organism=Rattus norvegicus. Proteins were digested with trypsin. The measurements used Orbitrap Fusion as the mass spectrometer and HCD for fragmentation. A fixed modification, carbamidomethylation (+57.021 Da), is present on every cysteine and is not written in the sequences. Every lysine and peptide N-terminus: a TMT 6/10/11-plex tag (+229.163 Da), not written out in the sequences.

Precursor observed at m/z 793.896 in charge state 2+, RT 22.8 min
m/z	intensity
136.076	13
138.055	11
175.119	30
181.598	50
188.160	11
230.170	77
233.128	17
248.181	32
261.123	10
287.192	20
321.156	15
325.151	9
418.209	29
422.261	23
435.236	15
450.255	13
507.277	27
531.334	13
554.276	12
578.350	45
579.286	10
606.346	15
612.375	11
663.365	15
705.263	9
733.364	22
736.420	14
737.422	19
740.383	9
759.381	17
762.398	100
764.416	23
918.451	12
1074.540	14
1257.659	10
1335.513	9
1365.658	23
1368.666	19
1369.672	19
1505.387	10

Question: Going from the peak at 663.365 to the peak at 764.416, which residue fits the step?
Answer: Observed 101.051, residue mass 101.048, matched to threonine (T).

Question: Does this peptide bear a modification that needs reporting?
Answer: Yes. To report: oxidation on M8.

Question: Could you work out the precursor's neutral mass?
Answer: Taking the proton mass 1.00728 off the m/z and then multiplying by 2 gives 1585.777 Da.

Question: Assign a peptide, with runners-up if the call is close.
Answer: GYGVGTPM[Oxidation]GSPYR
ID confidence: high

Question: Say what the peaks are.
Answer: 175.119 (y1); 435.236 (y3); 579.286 (y5); 287.192 (b1); 450.255 (b2); 507.277 (b3); 606.346 (b4); 663.365 (b5); 764.416 (b6); 321.156 (y2-NH3); 418.209 (y3-NH3); 759.381 (y7-CH4SO); 422.261 (a2); 578.350 (a4); 736.420 (a6); 136.076 (immonium Y); 230.170 (whole tag)